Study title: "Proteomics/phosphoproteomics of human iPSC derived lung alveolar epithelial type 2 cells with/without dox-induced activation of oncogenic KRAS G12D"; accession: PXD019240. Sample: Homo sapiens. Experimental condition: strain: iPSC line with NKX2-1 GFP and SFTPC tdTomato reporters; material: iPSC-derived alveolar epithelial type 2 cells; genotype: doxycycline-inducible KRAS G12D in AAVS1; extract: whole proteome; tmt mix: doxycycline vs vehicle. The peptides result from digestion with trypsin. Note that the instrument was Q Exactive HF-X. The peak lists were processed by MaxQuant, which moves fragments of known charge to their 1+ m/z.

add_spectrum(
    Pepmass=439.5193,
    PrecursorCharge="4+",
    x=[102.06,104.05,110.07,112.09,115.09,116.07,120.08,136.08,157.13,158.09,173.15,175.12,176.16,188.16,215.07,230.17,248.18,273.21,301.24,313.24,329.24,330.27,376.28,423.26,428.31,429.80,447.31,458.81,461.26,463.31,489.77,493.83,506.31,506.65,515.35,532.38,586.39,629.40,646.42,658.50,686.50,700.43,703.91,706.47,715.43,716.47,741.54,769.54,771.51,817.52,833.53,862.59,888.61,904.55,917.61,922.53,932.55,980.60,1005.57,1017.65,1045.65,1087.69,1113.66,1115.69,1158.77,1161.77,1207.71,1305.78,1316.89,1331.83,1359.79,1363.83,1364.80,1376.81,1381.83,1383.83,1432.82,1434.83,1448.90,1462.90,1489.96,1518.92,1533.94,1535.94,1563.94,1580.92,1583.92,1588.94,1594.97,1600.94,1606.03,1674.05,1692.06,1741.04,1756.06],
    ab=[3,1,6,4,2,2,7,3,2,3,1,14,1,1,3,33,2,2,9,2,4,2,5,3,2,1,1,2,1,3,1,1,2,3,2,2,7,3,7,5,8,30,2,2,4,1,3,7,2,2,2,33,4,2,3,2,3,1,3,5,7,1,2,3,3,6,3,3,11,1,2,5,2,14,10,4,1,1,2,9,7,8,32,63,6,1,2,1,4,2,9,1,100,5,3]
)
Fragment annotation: 230.17 [whole tag] | 175.12 [y1] | 301.24 [a1] | 686.50 [b2] | 646.42 [y3] | 120.08 [imm. F] | 769.54 [b3-CH4SO] | 1045.65 [b5-CH4SO] | 658.50 [a2] | 329.24 [b1] | 112.09 [imm. R-NH3] | 629.40 [y3-NH3] | 102.06 [imm. E] | 158.09 [y1-NH3] | 1005.57 [y6-CH4SO] | 922.53 [y5] | 833.53 [b3] | 532.38 [y2] | 515.35 [y2-NH3] | 104.05 [imm. M] | 980.60 [b4]
Sequence: [TMT6plex]-VK[TMT6plex]M[Oxidation]FENK[TMT6plex]R (prob. 90%)
Modified residues: a TMT 6/10/11-plex tag on the N-terminus, a TMT 6/10/11-plex tag on K2, oxidation on M3 and a TMT 6/10/11-plex tag on K7 | Chemical formula: C70[13C]12H138N17[15N]3O19S | Monoisotopic mass: 1754.0481 Da | Explained intensity: 21% | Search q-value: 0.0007 | From protein: Tight junction protein 1 (TJP1, Q07157) | Residues: 1268-1275 | Taxon: Homo sapiens | Order not shown by the fragments: none